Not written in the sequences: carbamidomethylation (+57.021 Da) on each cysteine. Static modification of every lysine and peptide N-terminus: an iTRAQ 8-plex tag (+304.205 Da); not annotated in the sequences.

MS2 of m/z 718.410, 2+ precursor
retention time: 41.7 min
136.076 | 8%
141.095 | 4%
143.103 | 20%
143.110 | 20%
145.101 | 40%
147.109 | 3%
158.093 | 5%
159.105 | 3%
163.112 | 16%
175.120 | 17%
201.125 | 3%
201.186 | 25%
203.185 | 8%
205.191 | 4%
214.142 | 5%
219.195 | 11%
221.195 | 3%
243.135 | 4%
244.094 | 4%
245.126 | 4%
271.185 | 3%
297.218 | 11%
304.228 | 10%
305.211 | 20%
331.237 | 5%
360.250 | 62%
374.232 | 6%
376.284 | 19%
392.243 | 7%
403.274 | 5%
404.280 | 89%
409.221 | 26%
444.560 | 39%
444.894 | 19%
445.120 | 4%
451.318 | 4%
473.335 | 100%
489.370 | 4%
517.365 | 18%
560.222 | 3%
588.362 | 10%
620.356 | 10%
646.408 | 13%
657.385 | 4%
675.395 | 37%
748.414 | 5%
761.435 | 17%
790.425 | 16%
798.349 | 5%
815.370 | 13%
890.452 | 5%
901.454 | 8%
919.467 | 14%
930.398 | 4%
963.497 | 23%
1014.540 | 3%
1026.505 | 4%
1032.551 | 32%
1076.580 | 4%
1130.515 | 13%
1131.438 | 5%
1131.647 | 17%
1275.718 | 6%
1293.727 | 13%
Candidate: VIEDSTGVRR
Probability correct: 0.99
Mods: only the fixed ones; Explained intensity: 35%; Bonds covered: 6 of 9; Measured neutral mass: 1434.805 Da
Assignments: y1-NH3 at 158.093, y1 at 175.120, tag ion at 305.211, a1 at 376.284, b1 at 404.280, a2 at 489.370, b2 at 517.365, y5 at 588.362, b3 at 646.408, y6-H2O at 657.385, y6 at 675.395, b4 at 761.435, y7 at 790.425, y8-H2O at 901.454, y8 at 919.467, y9-H2O at 1014.540, y9 at 1032.551

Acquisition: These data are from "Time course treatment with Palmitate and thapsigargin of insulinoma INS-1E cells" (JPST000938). Biological source: Rattus rattus. Conditions of this sample: material: INS-1E insulinoma cells; strain: INS-1E. The digesting enzyme was trypsin. Mass spectrometer LTQ Orbitrap Velos, fragmentation HCD.